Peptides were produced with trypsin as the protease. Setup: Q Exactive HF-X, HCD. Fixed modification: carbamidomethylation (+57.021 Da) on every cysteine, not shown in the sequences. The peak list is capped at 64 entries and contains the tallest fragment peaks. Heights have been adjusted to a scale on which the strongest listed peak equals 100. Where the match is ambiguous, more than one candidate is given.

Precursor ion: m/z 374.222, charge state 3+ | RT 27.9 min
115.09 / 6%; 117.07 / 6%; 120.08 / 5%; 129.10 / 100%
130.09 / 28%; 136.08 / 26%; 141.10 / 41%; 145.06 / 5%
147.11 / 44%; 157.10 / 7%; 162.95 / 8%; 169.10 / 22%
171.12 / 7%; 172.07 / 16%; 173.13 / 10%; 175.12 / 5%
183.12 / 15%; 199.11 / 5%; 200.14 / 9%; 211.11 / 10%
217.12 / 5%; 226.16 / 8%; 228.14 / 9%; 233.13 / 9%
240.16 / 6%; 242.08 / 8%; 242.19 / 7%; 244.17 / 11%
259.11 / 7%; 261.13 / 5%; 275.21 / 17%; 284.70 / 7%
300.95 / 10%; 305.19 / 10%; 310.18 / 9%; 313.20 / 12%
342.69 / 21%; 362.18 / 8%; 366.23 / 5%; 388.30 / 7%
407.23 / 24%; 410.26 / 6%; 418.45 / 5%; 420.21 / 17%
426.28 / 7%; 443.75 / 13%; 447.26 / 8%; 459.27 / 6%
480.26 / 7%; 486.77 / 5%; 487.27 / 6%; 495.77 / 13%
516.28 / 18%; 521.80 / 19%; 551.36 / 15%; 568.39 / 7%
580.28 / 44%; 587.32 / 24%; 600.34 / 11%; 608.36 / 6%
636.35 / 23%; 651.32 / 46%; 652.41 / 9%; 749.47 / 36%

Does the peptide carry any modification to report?
None.

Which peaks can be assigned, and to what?
ion	m/z
y1 +K	147.11
y2 +K	275.21
y3 +I	388.30
y4 +Y	551.36
y5 +T	652.41
y6 +P	749.47
y8++ +GS	447.26
b2 +LN	228.14
y1-H2O	129.10
y1-NH3	130.09
y6-H2O++	366.23
y9-NH3++	495.77
b2-NH3	211.11
a2	200.14
int NGS	259.11
int PTY	362.18
immonium Y	136.08

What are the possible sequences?
  LNGSPTYIKK (0.99)

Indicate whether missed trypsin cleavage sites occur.
Uncut after K9; total 1.

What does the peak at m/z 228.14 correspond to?
Assignment for m/z 228.14: b2, i.e. the first 2 residues (LN), charge 1+.